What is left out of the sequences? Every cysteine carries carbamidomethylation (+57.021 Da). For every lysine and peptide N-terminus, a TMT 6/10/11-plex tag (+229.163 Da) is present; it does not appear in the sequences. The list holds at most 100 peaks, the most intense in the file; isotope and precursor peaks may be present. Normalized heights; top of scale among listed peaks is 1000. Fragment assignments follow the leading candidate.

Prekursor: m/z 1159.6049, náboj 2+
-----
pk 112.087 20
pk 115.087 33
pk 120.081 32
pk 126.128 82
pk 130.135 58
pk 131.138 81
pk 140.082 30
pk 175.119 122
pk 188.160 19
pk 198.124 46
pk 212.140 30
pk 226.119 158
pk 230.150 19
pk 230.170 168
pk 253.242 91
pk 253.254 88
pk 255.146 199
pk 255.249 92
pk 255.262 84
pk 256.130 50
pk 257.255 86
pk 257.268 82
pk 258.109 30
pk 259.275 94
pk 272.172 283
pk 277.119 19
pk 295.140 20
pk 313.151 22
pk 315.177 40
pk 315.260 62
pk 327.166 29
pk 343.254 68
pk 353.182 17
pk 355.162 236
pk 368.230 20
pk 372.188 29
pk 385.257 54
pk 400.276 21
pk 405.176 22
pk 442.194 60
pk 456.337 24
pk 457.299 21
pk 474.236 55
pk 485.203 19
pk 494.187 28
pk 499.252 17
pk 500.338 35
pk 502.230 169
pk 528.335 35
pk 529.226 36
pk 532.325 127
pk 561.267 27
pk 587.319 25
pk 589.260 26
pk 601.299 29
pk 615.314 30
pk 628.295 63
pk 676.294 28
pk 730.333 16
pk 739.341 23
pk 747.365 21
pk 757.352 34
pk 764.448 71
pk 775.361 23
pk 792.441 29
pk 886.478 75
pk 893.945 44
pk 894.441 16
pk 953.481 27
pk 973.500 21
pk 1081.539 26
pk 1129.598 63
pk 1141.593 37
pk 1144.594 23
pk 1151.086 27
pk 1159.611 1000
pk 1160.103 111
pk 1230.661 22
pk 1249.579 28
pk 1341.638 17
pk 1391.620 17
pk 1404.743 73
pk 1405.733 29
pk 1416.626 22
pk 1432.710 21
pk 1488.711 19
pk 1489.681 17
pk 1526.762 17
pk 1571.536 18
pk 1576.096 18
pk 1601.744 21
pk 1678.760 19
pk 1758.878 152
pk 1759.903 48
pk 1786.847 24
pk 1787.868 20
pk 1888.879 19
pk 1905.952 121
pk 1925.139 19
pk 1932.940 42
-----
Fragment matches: y1 +R = 175.119, y2 +P = 272.172, y3 +I = 385.257, y4 +F = 532.325, y7 +PQE = 886.478, y8 +S = 973.500, y13 = 1526.762, b1 +L = 343.254, b2 +G = 400.276, b3 +G = 457.299, b4 +A = 528.335, b6 +LE(+21.98) = 792.441, y2-NH3 = 255.146, y3-NH3 = 368.230, b9-H2O = 1141.593, a1 = 315.260, a4 = 500.338, a6 = 764.448, prec-NH3 2+ = 1151.086, prec 2+ = 1159.611, internal SPQ-H2O = 295.140, internal SPQ = 313.151, internal PQE = 355.162, internal QEF = 405.176, internal SPQE = 442.194, internal PQEF = 502.230, internal PQEFI = 615.314, immonium R-NH3 = 112.087, immonium F = 120.081, intact tag = 230.170, tag reporter = 126.128, tag reporter = 130.135, tag reporter = 131.138, prec 2+ isotope = 1160.103
Candidates, best first:
  LGGALEFGYVSSPQEFIPR + a sodium ion in place of a proton (+21.982 Da) (site open), probability 0.90
From protein: Vitellogenin (MGAL_10B083961, A0A8B6F3S5) | Position in protein: 733-751 | Species: Mytilus galloprovincialis

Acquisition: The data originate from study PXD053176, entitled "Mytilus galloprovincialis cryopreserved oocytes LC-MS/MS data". Biological source: Mytilus galloprovincialis. Recorded for this sample: material: oocytes; multiplexed conditions: seawater control, DMSO 1.5 M, ethylene glycol 1.5 M, each cryoprotectant with flash freezing or monitored slow freezing; fraction: 6. Proteolysis: trypsin. Source instrument: LTQ Orbitrap Elite.